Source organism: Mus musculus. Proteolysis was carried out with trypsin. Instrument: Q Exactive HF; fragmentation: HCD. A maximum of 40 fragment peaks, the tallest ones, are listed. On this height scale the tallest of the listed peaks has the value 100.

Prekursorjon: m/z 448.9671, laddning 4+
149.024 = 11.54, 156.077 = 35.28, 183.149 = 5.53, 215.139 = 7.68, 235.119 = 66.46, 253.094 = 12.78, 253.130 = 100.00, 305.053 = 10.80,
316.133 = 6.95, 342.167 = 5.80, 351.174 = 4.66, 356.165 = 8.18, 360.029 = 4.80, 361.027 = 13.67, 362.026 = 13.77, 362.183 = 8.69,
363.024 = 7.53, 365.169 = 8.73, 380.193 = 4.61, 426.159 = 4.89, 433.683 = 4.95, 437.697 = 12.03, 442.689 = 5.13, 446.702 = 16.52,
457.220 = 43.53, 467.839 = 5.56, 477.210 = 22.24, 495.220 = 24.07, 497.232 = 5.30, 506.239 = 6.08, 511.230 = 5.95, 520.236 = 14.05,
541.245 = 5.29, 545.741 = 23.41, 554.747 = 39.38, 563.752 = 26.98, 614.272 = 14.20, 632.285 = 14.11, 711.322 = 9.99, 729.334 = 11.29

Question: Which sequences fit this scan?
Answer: ELHDPHYFSPIGFPH
Match probability: 0.99

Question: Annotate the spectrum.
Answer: 156.077 [y1]; 215.139 [a2]; 235.119 [y2-H2O]; 253.094 [internal HD]; 253.130 [y2]; 356.165 [b6-H2O^2+]; 362.183 [b3-H2O]; 365.169 [b6^2+]; 380.193 [b3]; 437.697 [b7-H2O^2+]; 446.702 [b7^2+]; 457.220 [y4]; 477.210 [b4-H2O]; 495.220 [b4]; 511.230 [b8-H2O^2+]; 520.236 [b8^2+]; 554.747 [b9-H2O^2+]; 563.752 [b9^2+]; 632.285 [internal PHYFS]; 711.322 [b6-H2O]; 729.334 [b6]